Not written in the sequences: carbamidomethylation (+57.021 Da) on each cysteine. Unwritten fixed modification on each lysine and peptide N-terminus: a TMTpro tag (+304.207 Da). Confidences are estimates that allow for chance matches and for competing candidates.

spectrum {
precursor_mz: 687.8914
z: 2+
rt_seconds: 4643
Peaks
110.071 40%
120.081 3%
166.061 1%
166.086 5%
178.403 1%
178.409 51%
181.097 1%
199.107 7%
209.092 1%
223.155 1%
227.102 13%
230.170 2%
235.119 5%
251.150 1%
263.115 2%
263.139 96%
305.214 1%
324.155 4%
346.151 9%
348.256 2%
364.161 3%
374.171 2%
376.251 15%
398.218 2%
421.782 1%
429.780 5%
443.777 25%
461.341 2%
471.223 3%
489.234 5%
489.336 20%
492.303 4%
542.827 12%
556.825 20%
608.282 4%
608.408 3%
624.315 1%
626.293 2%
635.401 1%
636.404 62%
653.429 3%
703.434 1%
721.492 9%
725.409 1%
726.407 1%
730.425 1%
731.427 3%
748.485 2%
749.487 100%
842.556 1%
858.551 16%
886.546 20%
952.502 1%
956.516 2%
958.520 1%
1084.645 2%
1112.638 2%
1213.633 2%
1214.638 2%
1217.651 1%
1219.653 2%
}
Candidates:
#1 AIFLHPEPF [0.98]
PTMs: only the fixed ones
Elemental formula: C62[13C]7H100N12[15N]2O15
Share of listed intensity explained: 83%
Bond coverage: 8 of 8
Observed mass: 1373.768 Da
Cleavage: one end was not made by the enzyme
Order taken from the database: none
Ions assigned: 166.09 = y1, 263.14 = y2, 489.23 = y4, 626.29 = y5, 376.25 = b1, 489.34 = b2, 636.40 = b3, 749.49 = b4, 886.55 = b5, 443.78 = b5²⁺, 492.30 = b6²⁺, 1112.64 = b7, 556.83 = b7²⁺, 374.17 = y3-H2O, 471.22 = y4-H2O, 608.28 = y5-H2O, 348.26 = a1, 461.34 = a2, 608.41 = a3, 721.49 = a4, 858.55 = a5, 1084.65 = a7, 199.11 = int PE-CO, 209.09 = int PE-H2O, 223.16 = int LH-CO, 227.10 = int PE, 235.12 = int HP, 251.15 = int LH, 324.16 = int PEP, 346.15 = int HPE-H2O, 364.16 = int HPE, 398.22 = int FLH, 110.07 = immonium H, 120.08 = immonium F, 305.21 = tag ion

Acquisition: This one is from Homo sapiens. Sample details: strain: HCT116; material: cell lysate; extract: soluble fraction after 48-58 °C heat gradient; multiplexed treatments: water control, O-acetyl-ADP-ribose, ADP-ribose, nicotinamide, NAD, AMP (1 mM each). The proteins had been digested by trypsin. MS instrument: Orbitrap Fusion Lumos | fragmentation: HCD.